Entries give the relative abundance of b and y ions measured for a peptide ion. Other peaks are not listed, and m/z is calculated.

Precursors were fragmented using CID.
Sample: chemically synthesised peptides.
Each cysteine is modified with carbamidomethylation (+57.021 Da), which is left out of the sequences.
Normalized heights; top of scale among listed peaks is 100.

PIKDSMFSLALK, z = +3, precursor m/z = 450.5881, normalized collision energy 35
[
1090.560,1 (b10+)
1019.523,1 (b9+)
1011.518,1 (y9+)
906.439,1 (b8+)
896.491,1 (y8+)
819.407,2 (b7+)
809.459,1 (y7+)
678.419,36 (y6+)
672.339,9 (b6+)
626.852,16 (y11++)
602.326,5 (b11++)
570.310,30 (y10++)
545.784,6 (b10++)
541.298,4 (b5+)
531.350,49 (y5+)
510.265,6 (b9++)
506.263,1 (y9++)
454.266,2 (b4+)
444.318,100 (y4+)
410.207,9 (b7++)
405.233,3 (y7++)
339.713,17 (y6++)
339.239,2 (b3+)
336.673,6 (b6++)
331.234,17 (y3+)
271.153,1 (b5++)
260.197,4 (y2+)
227.637,2 (b4++)
222.663,1 (y4++)
211.144,5 (b2+)
170.123,1 (b3++)
166.121,1 (y3++)
147.113,4 (y1+)
]

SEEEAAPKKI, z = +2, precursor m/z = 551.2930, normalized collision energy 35
[
1014.547,1 (y9+)
970.484,11 (b9+)
885.504,36 (y8+)
842.389,3 (b8+)
756.461,33 (y7+)
714.294,1 (b7+)
627.419,47 (y6+)
617.241,23 (b6+)
556.382,14 (y5+)
546.204,1 (b5+)
507.777,6 (y9++)
485.746,100 (b9++)
485.345,100 (y4+)
475.167,14 (b4+)
443.256,56 (y8++)
388.292,10 (y3+)
378.734,2 (y7++)
346.124,18 (b3+)
314.213,1 (y6++)
260.197,25 (y2+)
217.082,33 (b2+)
]

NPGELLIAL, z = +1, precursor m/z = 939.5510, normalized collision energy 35
[
825.508,11 (y8+)
808.456,100 (b8+)
737.419,94 (b7+)
728.455,1 (y7+)
671.434,1 (y6+)
624.335,47 (b6+)
542.391,1 (y5+)
511.251,8 (b5+)
429.307,1 (y4+)
398.167,2 (b4+)
316.223,1 (y3+)
269.124,1 (b3+)
]

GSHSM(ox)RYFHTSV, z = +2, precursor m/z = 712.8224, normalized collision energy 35
[
1220.527,3 (b10+)
1143.525,9 (y9+)
1119.479,13 (b9+)
1056.493,1 (y8+)
982.420,34 (b8+)
909.458,2 (y7+)
835.352,9 (b7+)
753.357,4 (y6+)
684.312,10 (y11++)
672.288,100 (b6+)
654.283,59 (b11++)
640.796,24 (y10++)
610.767,72 (b10++)
590.293,10 (y5+)
572.266,10 (y9++)
560.243,63 (b9++)
528.750,19 (y8++)
516.187,3 (b5+)
455.233,5 (y7++)
443.225,15 (y4+)
418.179,3 (b7++)
377.182,2 (y6++)
369.152,22 (b4+)
306.166,5 (y3+)
282.120,5 (b3+)
]

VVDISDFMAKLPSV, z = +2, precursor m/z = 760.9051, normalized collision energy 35
[
1421.734,1 (y13+)
1403.724,1 (b13+)
1322.666,2 (y12+)
1316.692,1 (b12+)
1219.639,100 (b11+)
1207.639,1 (y11+)
1106.555,21 (b10+)
1094.555,8 (y10+)
1007.523,5 (y9+)
978.460,19 (b9+)
907.423,8 (b8+)
892.496,4 (y8+)
776.383,4 (b7+)
745.428,14 (y7+)
711.371,6 (y13++)
702.366,50 (b13++)
661.837,5 (y12++)
658.850,7 (b12++)
629.314,5 (b6+)
614.387,11 (y6+)
610.323,4 (b11++)
604.323,2 (y11++)
553.781,1 (b10++)
543.350,19 (y5+)
514.287,1 (b5+)
504.265,1 (y9++)
427.255,2 (b4+)
415.255,12 (y4+)
373.217,1 (y7++)
314.171,2 (b3+)
302.171,36 (y3+)
]

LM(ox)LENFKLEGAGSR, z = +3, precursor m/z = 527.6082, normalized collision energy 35
[
1207.607,1 (y11+)
1134.586,1 (b9+)
1078.564,1 (y10+)
1005.544,1 (b8+)
964.521,1 (y9+)
892.460,2 (b7+)
817.453,1 (y8+)
764.365,3 (b6+)
734.367,14 (y13++)
689.358,6 (y7+)
660.849,100 (y12++)
631.826,1 (b11++)
617.296,1 (b5+)
604.307,9 (y11++)
596.308,1 (b10++)
576.274,8 (y6+)
567.797,4 (b9++)
539.786,6 (y10++)
503.276,3 (b8++)
503.253,3 (b4+)
482.764,2 (y9++)
447.231,14 (y5+)
409.230,2 (y8++)
390.210,2 (y4+)
374.211,2 (b3+)
345.182,1 (y7++)
319.172,2 (y3+)
288.640,1 (y6++)
262.151,1 (y2+)
261.127,6 (b2+)
224.119,1 (y5++)
195.608,1 (y4++)
175.119,1 (y1+)
]

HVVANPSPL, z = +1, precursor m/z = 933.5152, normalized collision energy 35
[
802.421,19 (b8+)
796.456,1 (y8+)
705.368,44 (b7+)
697.388,21 (y7+)
618.336,10 (b6+)
598.320,4 (y6+)
527.282,9 (y5+)
521.283,100 (b5+)
413.239,14 (y4+)
407.240,10 (b4+)
336.203,8 (b3+)
]

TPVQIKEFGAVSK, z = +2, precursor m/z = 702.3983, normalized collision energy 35
[
1302.742,1 (y12+)
1257.684,17 (b12+)
1205.689,17 (y11+)
1170.652,48 (b11+)
1106.620,48 (y10+)
1071.583,19 (b10+)
1000.546,8 (b9+)
978.562,62 (y9+)
943.525,16 (b8+)
865.478,90 (y8+)
796.456,15 (b7+)
737.383,54 (y7+)
667.414,13 (b6+)
651.874,63 (y12++)
629.346,8 (b12++)
608.340,43 (y6+)
603.348,100 (y11++)
585.830,12 (b11++)
553.814,21 (y10++)
539.319,32 (b5+)
536.295,8 (b10++)
500.777,1 (b9++)
489.785,2 (y9++)
472.266,2 (b8++)
461.272,17 (y5+)
433.243,2 (y8++)
426.235,28 (b4+)
404.250,5 (y4+)
398.732,2 (b7++)
369.195,2 (y7++)
334.211,1 (b6++)
333.213,8 (y3+)
304.674,1 (y6++)
298.176,10 (b3+)
234.145,21 (y2+)
199.108,1 (b2+)
]

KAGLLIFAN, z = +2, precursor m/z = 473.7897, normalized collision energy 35
[
818.477,1 (y8+)
814.519,75 (b8+)
747.440,2 (y7+)
743.481,39 (b7+)
690.419,1 (y6+)
596.413,100 (b6+)
577.334,14 (y5+)
483.329,28 (b5+)
464.250,23 (y4+)
407.763,10 (b8++)
372.244,4 (b7++)
370.245,17 (b4+)
351.166,57 (y3+)
257.161,1 (b3+)
242.168,1 (b5++)
204.098,15 (y2+)
200.139,1 (b2+)
133.061,1 (y1+)
]

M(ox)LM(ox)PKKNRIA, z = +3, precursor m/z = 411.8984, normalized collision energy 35
[
875.448,1 (b7+)
826.526,1 (y7+)
761.405,1 (b6+)
729.473,1 (y6+)
633.310,1 (b5+)
601.378,10 (y5+)
572.820,3 (b9++)
543.826,49 (y9++)
516.278,4 (b8++)
505.215,2 (b4+)
487.284,100 (y8++)
473.283,19 (y4+)
438.228,1 (b7++)
413.767,1 (y7++)
408.162,1 (b3+)
381.206,4 (b6++)
365.240,9 (y6++)
359.240,2 (y3+)
317.159,4 (b5++)
301.193,15 (y5++)
261.127,12 (b2+)
237.145,1 (y4++)
203.139,1 (y2+)
180.124,2 (y3++)
]

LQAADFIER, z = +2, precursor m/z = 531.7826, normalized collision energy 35
[
949.474,1 (y8+)
888.446,1 (b8+)
821.415,100 (y7+)
759.404,2 (b7+)
750.378,19 (y6+)
679.341,10 (y5+)
646.320,1 (b6+)
564.314,6 (y4+)
499.251,3 (b5+)
475.241,6 (y8++)
417.246,3 (y3+)
411.211,1 (y7++)
384.224,3 (b4+)
375.693,1 (y6++)
313.187,10 (b3+)
304.162,3 (y2+)
242.150,28 (b2+)
175.119,1 (y1+)
]

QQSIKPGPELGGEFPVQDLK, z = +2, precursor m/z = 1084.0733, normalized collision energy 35
[
1911.022,1 (y18+)
1907.950,3 (b18+)
1823.990,1 (y17+)
1792.923,1 (b17+)
1710.906,6 (y16+)
1664.864,2 (b16+)
1582.811,100 (y15+)
1565.796,7 (b15+)
1485.758,5 (y14+)
1468.743,8 (b14+)
1428.737,7 (y13+)
1331.684,1 (y12+)
1321.675,5 (b13+)
1202.642,14 (y11+)
1192.632,1 (b12+)
1135.611,1 (b11+)
1089.557,8 (y10+)
1078.589,1 (b10+)
1032.536,6 (y9+)
1011.021,22 (b19++)
975.515,3 (y8+)
965.505,3 (b9+)
956.015,16 (y18++)
954.479,21 (b18++)
912.499,8 (y17++)
896.965,1 (b17++)
855.957,31 (y16++)
846.472,24 (y7+)
836.462,1 (b8+)
791.909,6 (y15++)
783.402,1 (b15++)
743.383,1 (y14++)
739.410,1 (b7+)
699.404,30 (y6+)
682.388,3 (b6+)
666.346,1 (y12++)
661.341,1 (b13++)
602.351,1 (y5+)
585.336,1 (b5+)
568.309,5 (b11++)
545.282,1 (y10++)
503.282,6 (y4+)
457.241,2 (b4+)
375.224,3 (y3+)
344.156,1 (b3+)
]

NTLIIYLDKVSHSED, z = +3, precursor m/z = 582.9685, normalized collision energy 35
[
1192.548,1 (y10+)
1074.619,1 (b9+)
1029.485,1 (y9+)
946.524,1 (b8+)
916.401,2 (y8+)
831.497,1 (b7+)
816.928,4 (y14++)
807.430,7 (b14++)
801.374,1 (y7+)
766.404,100 (y13++)
718.413,2 (b6+)
709.862,76 (y12++)
699.393,3 (b12++)
673.279,5 (y6+)
653.320,34 (y11++)
596.778,8 (y10++)
587.348,2 (b10++)
574.210,33 (y5+)
555.350,40 (b5+)
515.246,6 (y9++)
487.178,6 (y4+)
458.704,5 (y8++)
442.266,4 (b4+)
401.190,6 (y7++)
350.119,2 (y3+)
337.143,2 (y6++)
329.182,4 (b3+)
263.087,2 (y2+)
244.093,1 (y4++)
216.098,6 (b2+)
]